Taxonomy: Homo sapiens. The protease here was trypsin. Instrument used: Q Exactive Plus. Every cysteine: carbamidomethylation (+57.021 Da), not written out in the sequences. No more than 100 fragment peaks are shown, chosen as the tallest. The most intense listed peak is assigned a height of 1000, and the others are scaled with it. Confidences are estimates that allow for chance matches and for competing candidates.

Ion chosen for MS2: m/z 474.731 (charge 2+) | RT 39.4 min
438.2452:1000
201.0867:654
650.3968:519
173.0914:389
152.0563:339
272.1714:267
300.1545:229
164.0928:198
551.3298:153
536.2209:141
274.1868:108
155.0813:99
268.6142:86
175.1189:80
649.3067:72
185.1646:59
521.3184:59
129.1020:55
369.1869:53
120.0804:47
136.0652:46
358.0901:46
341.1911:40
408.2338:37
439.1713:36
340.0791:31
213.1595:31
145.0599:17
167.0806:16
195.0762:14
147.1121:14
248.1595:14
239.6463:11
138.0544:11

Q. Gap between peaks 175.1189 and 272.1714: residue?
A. The gap is 97.0525, which matches proline (P), residue mass 97.0528.

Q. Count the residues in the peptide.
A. The peptide has 8 residues.

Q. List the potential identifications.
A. AEVLPS[+79.9663]PR (prob. 99%)

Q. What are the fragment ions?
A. 175.1189 y(1), 272.1714 y(2), 439.1713 y(3), 536.2209 y(4), 268.6142 y(4)^2+, 649.3067 y(5), 201.0867 b(2), 300.1545 b(3), 341.1911 y(3)-H3PO4, 438.2452 y(4)-H3PO4, 551.3298 y(5)-H3PO4, 650.3968 y(6)-H3PO4, 173.0914 a(2), 185.1646 int(VL-CO), 213.1595 int(VL)

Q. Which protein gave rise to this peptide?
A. DNA topoisomerase 2-alpha (TOP2A, P11388), residues 1208 to 1215.

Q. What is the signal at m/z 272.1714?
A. m/z 272.1714 corresponds to y(2), i.e. the last 2 residues (PR), charge 1+.

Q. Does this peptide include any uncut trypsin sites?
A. Missed sites: 0.

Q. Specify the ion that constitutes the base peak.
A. Ion: y(4)-H3PO4. m/z: 438.2452. Corresponds to the last 4 residues (PSPR), charge 1+ after loss of phosphoric acid.